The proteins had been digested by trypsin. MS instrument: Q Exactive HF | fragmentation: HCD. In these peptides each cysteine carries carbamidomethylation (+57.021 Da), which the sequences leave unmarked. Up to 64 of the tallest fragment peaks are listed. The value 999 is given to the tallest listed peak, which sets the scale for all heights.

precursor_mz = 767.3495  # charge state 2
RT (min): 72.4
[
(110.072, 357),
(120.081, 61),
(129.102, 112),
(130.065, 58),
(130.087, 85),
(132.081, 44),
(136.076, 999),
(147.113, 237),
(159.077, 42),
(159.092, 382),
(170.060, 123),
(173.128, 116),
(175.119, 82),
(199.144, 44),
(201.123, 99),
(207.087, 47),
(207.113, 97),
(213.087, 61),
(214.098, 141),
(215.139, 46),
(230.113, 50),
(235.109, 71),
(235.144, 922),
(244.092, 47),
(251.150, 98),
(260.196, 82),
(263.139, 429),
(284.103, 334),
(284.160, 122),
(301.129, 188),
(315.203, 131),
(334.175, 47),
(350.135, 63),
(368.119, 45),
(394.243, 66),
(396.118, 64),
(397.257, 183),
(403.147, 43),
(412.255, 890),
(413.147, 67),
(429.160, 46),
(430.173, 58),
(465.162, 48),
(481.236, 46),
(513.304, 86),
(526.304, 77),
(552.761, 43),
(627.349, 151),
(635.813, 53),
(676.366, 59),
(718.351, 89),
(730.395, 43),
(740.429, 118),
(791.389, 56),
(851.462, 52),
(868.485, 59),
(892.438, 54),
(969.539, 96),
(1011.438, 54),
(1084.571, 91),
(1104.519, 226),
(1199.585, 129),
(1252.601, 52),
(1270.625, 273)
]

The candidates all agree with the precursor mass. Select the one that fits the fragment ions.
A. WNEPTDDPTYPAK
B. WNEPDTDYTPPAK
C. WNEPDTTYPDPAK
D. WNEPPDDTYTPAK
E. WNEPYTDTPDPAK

Answer: B

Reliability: confident
Matched peaks:
| m/z | ion |
|---|---|
| 129.10 | y1-18 |
| 130.09 | y1-17 |
| 136.08 | imm(Y) |
| 147.11 | y1 |
| 159.09 | imm(W) |
| 201.12 | y2-17 |
| 213.09 | internal PD |
| 244.09 | internal NE |
| 284.10 | b2-17 |
| 301.13 | b2 |
| 315.20 | y3 |
| 394.24 | y4-18 |
| 412.26 | y4 |
| 413.15 | b3-17 |
| 429.16 | internal PDTD |
| 430.17 | b3 |
| 513.30 | y5 |
| 552.76 | y10^2 |
| 676.37 | y6 |
| 791.39 | y7 |
| 892.44 | y8 |
| 1104.52 | y10 |